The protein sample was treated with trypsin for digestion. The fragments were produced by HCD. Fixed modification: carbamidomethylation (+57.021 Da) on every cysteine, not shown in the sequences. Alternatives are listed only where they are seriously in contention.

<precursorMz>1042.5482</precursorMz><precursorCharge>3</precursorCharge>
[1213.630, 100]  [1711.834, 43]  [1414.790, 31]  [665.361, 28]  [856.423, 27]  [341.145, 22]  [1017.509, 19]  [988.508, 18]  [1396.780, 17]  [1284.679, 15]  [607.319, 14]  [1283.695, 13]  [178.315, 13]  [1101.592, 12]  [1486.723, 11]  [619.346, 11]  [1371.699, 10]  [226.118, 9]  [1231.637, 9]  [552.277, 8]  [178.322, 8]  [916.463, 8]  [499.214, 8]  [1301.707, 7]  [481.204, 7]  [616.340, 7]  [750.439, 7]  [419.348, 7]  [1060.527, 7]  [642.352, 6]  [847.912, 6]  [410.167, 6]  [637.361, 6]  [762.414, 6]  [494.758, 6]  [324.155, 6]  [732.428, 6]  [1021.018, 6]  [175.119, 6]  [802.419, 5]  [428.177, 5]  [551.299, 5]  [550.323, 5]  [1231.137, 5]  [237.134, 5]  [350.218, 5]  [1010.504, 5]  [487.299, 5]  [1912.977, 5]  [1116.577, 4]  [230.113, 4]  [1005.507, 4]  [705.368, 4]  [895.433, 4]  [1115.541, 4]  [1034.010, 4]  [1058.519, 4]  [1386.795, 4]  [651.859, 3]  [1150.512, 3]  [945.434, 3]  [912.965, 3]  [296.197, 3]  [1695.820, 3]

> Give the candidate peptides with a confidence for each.
VHISDLPPELLSLPQDSAPVTNWEQALR
Certainty: almost certain
Other possibilities: none in contention

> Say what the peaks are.
y_1 at 175.119, y_4 at 487.299, y_5 at 616.340, y_6 at 802.419, y_7 at 916.463, y_8 at 1017.509, y_9 at 1116.577, y_10 at 1213.630, y_10++ at 607.319, y_12 at 1371.699, y_13 at 1486.723, y_15 at 1711.834, y_15++ at 856.423, y_16++ at 912.965, y_22++ at 1231.137, b_2 at 237.134, b_3 at 350.218, b_5 at 552.277, b_6 at 665.361, b_7 at 762.414, b_9 at 988.508, b_9++ at 494.758, b_10 at 1101.592, b_10++ at 551.299, b_12 at 1301.707, b_13 at 1414.790, y_15-NH3++ at 847.912, b_12-H2O at 1283.695, b_12-H2O++ at 642.352, b_13-H2O at 1396.780, a_13 at 1386.795, internal PQ at 226.118, internal PPE at 324.155, internal PQD at 341.145, internal PQDS at 428.177, internal PQDSA at 499.214, internal PPELL at 550.323, y_22++ isotope at 1231.637

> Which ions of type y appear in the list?
y1, y4, y5, y6, y7, y8, y9, y10, y12, y13, y15, y16 and y22.